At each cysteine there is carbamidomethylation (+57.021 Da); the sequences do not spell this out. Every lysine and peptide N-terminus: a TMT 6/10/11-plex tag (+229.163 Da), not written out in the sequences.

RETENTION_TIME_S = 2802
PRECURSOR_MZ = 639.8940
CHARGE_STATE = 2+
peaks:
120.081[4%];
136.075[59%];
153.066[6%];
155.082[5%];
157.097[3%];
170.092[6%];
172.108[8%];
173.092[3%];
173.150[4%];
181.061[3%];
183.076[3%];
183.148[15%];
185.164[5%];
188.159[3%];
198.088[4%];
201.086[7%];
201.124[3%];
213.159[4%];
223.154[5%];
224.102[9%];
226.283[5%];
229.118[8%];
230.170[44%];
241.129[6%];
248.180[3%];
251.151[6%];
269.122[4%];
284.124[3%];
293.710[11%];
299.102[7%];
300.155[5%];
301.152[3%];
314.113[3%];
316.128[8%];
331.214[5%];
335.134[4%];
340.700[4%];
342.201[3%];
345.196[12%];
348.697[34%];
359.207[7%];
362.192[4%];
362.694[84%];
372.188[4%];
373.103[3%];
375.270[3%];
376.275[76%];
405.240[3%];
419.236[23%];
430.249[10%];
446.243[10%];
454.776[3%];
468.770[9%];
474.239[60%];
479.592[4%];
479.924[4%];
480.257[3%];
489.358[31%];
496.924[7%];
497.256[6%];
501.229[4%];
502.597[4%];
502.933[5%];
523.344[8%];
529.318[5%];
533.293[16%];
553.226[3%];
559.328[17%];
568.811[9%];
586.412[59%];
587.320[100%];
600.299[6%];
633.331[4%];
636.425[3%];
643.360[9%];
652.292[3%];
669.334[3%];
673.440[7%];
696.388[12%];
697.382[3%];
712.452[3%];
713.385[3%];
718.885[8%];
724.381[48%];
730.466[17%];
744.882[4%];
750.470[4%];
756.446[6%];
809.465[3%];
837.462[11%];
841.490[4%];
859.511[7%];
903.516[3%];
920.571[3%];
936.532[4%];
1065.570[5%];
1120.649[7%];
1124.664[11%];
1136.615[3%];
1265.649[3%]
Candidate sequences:
1. EAVNLFK	0.90
Mods: only the fixed ones; Molecular formula: C54[13C]8H101N11[15N]2O15; Precursor mass error: -1.1 ppm; Backbone bonds with an ion: 6 of 6; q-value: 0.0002; Measured neutral mass: 1277.773 Da
What each peak is: y1 376.275 | tag ion 230.170 | b2 430.249 | b4 643.360 | y2 523.344 | b5 756.446 | b3 529.318 | a1 331.214 | y4 750.470 | F immonium 120.081 | y6 920.571 | b6 903.516 | y3 636.425

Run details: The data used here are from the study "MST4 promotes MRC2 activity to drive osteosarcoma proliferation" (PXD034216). Sample species: Homo sapiens. The digestion used trypsin. The mass spectrometer used was Orbitrap Fusion, with HCD as the fragmentation method.